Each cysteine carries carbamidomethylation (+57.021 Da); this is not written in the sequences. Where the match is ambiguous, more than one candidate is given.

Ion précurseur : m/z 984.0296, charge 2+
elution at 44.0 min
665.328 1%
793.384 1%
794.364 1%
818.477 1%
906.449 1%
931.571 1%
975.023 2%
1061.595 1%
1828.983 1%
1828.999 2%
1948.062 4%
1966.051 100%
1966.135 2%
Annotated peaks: 818.477 [y7+], 931.571 [y8+], 1828.999 [y16+], 793.384 [b7+], 975.023 [precursor-NH3++], 1966.051 [precursor+]
What it could be:
1) HGVQELEIELQSQLSKK at M+1, tentative, 50%
2) HGVQ[Deamidated]ELEIELQSQLSKK, doubtful, 30%

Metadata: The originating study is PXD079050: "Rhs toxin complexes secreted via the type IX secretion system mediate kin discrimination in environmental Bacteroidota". Derived from Chryseobacterium nematophagum. The sample: material: culture supernatant (secreted proteins); genotype: wild type; time: overnight culture; extract: TCA precipitation. Proteins were digested with trypsin. The mass spectrometer was timsTOF HT.